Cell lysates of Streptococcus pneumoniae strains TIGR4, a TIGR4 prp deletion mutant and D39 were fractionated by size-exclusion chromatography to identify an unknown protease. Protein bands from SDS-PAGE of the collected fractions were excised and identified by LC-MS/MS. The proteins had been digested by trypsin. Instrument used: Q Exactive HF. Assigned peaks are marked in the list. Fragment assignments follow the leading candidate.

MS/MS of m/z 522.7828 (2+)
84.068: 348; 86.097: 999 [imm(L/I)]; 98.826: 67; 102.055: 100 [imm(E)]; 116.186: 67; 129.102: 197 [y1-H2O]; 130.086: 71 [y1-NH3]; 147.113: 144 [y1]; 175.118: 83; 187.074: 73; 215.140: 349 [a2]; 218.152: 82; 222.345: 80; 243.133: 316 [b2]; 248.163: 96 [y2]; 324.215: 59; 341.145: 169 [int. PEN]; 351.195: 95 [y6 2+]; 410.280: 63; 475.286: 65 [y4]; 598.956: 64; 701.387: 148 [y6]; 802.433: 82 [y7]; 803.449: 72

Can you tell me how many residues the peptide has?
It has 9 residues.

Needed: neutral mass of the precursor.
First m/z − 1.00728, then × 2: 1043.551 Da.

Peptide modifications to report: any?
No reportable modification.

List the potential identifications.
IETPENITK
Conf.: confident
Other candidates: n/a